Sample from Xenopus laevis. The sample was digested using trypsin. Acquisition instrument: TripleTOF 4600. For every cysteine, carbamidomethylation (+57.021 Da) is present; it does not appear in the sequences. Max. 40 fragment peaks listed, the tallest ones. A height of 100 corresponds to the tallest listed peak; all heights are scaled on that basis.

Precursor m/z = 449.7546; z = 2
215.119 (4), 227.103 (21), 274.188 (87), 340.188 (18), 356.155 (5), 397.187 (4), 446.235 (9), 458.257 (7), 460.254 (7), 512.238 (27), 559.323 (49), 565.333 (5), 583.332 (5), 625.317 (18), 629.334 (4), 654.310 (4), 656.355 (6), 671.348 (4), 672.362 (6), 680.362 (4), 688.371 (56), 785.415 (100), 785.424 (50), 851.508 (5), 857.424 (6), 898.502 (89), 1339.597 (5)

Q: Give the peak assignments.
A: 274.19 = y2; 446.24 = y4; 559.32 = y5; 688.37 = y6; 785.42 = y7; 340.19 = b3; 625.32 = b6; 671.35 = y6-NH3; 898.50 = precursor; 227.10 = int PE; 512.24 = int PELGD

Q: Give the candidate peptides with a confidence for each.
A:
  IPELGDVR: 99%

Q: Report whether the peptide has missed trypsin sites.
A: None.

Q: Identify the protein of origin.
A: Long-chain-fatty-acid--CoA ligase (XELAEV_18005359mg, A0A974DXI3), residues 12 to 19 (not unique: other genes encoding it, 1).

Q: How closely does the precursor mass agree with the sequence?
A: The computed m/z is 449.7533; the error is therefore +3.0 ppm.

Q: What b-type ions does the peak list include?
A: b3 and b6.